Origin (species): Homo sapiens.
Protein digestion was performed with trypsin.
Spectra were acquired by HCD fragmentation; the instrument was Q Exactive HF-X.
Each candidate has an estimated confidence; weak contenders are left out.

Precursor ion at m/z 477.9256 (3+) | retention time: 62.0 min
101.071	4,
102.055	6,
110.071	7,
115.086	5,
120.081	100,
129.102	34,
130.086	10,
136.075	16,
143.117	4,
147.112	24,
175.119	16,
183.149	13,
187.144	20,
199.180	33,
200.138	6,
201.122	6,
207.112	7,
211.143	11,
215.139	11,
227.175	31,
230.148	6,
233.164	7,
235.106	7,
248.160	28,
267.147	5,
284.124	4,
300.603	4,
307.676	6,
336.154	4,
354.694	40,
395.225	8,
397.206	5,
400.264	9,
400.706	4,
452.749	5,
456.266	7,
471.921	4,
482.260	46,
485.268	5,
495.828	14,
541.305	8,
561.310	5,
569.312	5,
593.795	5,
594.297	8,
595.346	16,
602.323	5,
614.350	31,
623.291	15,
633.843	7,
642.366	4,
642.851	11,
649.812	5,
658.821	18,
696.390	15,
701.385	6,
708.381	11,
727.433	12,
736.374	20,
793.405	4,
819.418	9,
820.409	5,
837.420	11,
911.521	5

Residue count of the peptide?
12 residues in total.

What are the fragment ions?
147.112 -> y1 +K, 248.160 -> y2 +T, 395.225 -> y3 +F, 482.260 -> y4 +S, 595.346 -> y5 +I, 696.390 -> y6 +T, 569.312 -> y10^2, 642.851 -> y11^2 +F, 623.291 -> b5, 736.374 -> b6 +L, 837.420 -> b7 +T, 129.102 -> y1-H2O, 130.086 -> y1-NH3, 230.148 -> y2-H2O, 633.843 -> y11-H2O^2, 819.418 -> b7-H2O, 267.147 -> a2, 708.381 -> a6, 471.921 -> precursor-H2O^3, 187.144 -> int LT-CO, 201.122 -> int IS, 207.112 -> int SF-CO, 215.139 -> int LT, 235.106 -> int SF, 336.154 -> int SFT, 120.081 -> imm F

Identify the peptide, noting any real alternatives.
FFRDGLTISFTK
Confidence: firm

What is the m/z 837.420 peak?
m/z 837.420 is b7: the first 7 residues (FFRDGLT), charge 1+.